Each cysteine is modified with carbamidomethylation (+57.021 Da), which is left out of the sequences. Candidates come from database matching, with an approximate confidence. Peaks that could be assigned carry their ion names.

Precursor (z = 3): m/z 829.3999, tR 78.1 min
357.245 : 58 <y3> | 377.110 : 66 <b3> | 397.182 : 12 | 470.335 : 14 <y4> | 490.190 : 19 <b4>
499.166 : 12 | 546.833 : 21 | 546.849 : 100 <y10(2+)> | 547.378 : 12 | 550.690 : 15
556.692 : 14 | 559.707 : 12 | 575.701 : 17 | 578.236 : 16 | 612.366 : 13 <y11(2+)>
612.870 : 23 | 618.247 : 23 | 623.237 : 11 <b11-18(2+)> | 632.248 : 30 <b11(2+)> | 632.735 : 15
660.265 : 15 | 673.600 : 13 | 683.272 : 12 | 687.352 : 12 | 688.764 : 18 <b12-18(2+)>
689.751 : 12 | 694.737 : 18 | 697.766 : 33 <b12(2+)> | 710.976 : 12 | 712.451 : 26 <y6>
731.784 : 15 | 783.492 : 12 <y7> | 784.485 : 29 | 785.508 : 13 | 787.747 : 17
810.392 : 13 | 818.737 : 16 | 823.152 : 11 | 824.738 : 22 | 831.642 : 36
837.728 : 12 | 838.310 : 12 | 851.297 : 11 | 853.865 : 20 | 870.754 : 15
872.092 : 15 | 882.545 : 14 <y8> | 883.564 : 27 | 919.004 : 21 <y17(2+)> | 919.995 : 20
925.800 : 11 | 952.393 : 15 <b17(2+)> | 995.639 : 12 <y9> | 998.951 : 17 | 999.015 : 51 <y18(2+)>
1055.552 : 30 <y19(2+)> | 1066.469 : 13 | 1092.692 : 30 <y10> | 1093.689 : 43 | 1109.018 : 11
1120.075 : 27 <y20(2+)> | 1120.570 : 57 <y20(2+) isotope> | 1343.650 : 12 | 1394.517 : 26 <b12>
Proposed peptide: CSEICGANHSFMPIVAELIPLK
Confidence: high, 99%
Runners-up: none
Mass error: -15.6 ppm
Bond coverage: 13 of 21
Peptide ends: one end was not made by the enzyme
Residues whose order the peaks leave open: C1-S2, G6-F11, P20-K22

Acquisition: Sample details: organism: Macaca fascicularis; material: sperm. The digestion used trypsin. Source instrument: timsTOF Pro.